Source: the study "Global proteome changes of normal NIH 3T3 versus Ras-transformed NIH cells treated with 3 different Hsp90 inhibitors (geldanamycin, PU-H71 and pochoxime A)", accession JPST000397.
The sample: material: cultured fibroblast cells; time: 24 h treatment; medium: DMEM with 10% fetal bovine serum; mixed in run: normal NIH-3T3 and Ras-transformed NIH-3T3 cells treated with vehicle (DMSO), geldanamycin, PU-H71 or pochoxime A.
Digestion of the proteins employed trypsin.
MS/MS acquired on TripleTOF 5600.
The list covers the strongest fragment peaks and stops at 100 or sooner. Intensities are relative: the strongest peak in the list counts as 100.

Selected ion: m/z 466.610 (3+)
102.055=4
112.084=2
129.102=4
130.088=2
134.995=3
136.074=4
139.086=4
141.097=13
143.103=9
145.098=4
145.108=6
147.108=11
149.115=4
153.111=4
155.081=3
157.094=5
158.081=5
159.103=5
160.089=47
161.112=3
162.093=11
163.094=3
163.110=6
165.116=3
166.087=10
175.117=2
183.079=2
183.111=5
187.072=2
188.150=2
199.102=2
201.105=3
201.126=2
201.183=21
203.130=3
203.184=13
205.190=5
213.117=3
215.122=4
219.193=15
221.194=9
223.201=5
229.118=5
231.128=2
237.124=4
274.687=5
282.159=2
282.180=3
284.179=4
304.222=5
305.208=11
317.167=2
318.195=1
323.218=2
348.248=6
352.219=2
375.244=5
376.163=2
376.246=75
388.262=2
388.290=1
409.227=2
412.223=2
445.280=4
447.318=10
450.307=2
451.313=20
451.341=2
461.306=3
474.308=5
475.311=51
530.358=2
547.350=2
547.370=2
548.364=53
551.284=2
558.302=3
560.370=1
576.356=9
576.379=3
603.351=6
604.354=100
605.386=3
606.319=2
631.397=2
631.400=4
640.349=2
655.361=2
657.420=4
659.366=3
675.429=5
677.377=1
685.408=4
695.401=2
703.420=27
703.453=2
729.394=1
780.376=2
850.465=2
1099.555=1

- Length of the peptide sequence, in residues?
  7 residues.

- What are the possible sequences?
  (itraq8)-AVEVM(ox)PK(itraq8) - 99%

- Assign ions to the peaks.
  604.354 -> b3, 376.246 -> b1, 548.364 -> y2, 475.311 -> b2, 703.420 -> b4, 451.313 -> y1, 305.208 -> tag ion, 447.318 -> a2, 576.356 -> a3, 348.248 -> a1, 274.687 -> y2++, 675.429 -> a4, 229.118 -> VE internal, 631.400 -> y3-CH4SO, 102.055 -> immonium E, 685.408 -> b4-H2O, 445.280 -> precursor-CH4SO+++, 530.358 -> y2-H2O, 695.401 -> y3